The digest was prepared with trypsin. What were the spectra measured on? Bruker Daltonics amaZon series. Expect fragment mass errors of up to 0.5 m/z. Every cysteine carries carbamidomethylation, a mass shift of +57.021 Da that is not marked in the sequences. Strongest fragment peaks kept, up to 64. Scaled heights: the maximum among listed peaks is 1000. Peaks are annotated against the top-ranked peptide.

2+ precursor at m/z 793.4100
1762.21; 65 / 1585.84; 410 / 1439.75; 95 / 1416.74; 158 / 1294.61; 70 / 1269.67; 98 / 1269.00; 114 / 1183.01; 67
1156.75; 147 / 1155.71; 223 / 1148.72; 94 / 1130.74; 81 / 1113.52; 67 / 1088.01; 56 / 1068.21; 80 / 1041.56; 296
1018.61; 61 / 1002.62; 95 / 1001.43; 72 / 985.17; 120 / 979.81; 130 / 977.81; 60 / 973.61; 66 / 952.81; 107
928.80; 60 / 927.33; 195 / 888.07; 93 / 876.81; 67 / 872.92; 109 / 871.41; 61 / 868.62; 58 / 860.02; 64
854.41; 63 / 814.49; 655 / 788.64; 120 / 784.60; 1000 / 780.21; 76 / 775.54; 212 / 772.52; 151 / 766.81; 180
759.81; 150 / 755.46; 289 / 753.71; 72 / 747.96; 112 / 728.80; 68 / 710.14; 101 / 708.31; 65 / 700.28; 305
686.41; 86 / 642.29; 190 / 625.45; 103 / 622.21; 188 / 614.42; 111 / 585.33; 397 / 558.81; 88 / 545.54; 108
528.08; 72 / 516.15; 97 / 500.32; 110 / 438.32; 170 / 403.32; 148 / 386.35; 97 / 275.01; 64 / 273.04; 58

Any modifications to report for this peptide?
No, nothing to report.

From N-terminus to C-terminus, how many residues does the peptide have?
13 residues.

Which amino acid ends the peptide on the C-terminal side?
That is lysine (K).

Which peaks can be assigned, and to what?
438.32	y3
585.33	y4
700.28	y5
814.49	y6
1041.56	y8
1155.71	y9
708.31	y11++
545.54	b5
772.52	b7
1001.43	b9
1148.72	b10
1439.75	b12
755.46	b7-NH3
868.62	b8-H2O
1294.61	b11-NH3
403.32	a4
973.61	a9
784.60	parent-H2O++
1156.75	y9 M+1

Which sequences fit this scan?
IGFLNNINDFYQK
Assignment confidence: almost certain

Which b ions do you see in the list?
b5, b7, b9, b10 and b12.

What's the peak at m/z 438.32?
m/z 438.32 is labelled y3, which refers to the last 3 residues (YQK), charge 1+.

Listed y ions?
y3, y4, y5, y6, y8, y9 and y11.